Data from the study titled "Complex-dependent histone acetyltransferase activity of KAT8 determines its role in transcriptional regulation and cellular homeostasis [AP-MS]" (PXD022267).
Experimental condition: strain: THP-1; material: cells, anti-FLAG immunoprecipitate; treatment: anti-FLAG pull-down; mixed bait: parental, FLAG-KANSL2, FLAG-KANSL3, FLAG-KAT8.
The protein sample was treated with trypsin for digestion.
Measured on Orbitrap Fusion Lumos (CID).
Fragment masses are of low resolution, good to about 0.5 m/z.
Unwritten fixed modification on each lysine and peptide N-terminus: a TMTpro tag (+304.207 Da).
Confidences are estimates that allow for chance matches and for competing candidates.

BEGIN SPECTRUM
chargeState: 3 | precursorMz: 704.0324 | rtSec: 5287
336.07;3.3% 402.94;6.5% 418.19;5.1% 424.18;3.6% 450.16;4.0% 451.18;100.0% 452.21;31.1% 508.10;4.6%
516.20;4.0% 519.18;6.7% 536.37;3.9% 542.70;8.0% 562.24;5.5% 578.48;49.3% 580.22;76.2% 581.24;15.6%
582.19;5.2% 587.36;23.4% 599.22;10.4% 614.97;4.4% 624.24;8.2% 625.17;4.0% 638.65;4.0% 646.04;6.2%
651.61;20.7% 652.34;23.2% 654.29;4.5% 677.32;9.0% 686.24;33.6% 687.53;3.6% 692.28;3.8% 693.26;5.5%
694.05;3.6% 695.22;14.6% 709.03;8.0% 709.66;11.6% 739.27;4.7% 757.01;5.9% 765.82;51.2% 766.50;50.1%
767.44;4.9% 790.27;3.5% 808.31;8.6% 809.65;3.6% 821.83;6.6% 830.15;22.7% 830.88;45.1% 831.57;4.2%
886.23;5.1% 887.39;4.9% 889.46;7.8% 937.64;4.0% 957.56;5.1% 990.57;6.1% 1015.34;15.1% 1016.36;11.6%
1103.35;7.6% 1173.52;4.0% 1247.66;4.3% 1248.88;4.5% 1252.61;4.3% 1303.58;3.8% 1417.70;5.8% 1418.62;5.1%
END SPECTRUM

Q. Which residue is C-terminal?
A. Lysine [K].

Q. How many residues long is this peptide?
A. The peptide has 13 residues.

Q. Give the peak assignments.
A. {"451.18": "y1", "580.22": "y2", "693.26": "y3", "808.31": "y4", "686.24": "y9^2+", "624.24": "b3", "739.27": "b4", "886.23": "b5", "1015.34": "b6", "1173.52": "b8", "587.36": "b8^2+", "651.61": "b9^2+", "709.66": "b10^2+", "765.82": "b11^2+", "830.88": "b12^2+", "562.24": "y2-18", "790.27": "y4-18", "677.32": "y9-18^2+", "542.70": "b7-18^2+", "578.48": "b8-18^2+", "452.21": "y1 M+1", "581.24": "y2 M+1", "625.17": "b3 M+1", "1016.36": "b6 M+1"}

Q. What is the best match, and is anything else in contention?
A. GYVDFESAEDLEK [99%]

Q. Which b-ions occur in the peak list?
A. b3, b4, b5, b6, b8, b9, b10, b11 and b12.

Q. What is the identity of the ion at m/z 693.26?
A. m/z 693.26 is labelled y3, which refers to the last 3 residues (LEK), charge 1+.

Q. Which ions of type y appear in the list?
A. y1, y2, y3, y4 and y9.

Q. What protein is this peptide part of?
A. Nucleolin (NCL, P19338), residues 350 to 362.